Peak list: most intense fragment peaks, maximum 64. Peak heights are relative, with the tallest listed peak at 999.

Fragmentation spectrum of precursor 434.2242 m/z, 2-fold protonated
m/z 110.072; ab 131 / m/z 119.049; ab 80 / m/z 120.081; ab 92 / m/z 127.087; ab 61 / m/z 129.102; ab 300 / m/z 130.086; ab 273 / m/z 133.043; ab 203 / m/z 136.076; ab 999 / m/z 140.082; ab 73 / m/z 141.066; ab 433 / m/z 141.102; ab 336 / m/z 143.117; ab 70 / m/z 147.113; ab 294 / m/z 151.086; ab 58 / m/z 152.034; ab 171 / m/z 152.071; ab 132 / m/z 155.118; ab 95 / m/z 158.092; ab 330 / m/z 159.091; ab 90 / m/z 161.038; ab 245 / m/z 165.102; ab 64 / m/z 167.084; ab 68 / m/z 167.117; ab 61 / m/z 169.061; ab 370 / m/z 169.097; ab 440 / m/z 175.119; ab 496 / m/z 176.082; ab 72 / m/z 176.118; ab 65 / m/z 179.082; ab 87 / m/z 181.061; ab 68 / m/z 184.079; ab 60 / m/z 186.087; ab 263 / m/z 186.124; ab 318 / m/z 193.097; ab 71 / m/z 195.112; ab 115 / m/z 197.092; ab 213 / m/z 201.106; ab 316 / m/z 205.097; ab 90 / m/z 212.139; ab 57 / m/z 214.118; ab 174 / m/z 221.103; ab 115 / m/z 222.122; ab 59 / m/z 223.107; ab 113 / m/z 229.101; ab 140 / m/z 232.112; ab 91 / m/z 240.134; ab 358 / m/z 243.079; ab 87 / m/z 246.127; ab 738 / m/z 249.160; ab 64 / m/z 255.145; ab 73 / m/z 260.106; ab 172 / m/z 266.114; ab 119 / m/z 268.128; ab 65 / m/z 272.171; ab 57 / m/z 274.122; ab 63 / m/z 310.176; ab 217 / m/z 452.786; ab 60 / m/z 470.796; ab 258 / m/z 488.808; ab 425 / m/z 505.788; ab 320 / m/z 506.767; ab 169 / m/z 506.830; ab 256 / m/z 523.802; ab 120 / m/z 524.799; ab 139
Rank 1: ANVC[Carbamidomethyl]IYK (confidence 80%)
Matched peaks: 147.113 y1, 310.176 y2, 186.087 b2, 129.102 y1-H2O, 130.086 y1-NH3, 169.061 b2-NH3, 268.128 b3-NH3, 158.092 a2, 133.043 C(cam) immonium, 136.076 Y immonium

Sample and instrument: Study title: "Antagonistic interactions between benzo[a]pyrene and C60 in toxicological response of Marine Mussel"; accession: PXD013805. The sample was sourced from Mytilus galloprovincialis. The sample: material: digestive gland. The peptides result from digestion with trypsin. These spectra were measured on LTQ Orbitrap Velos.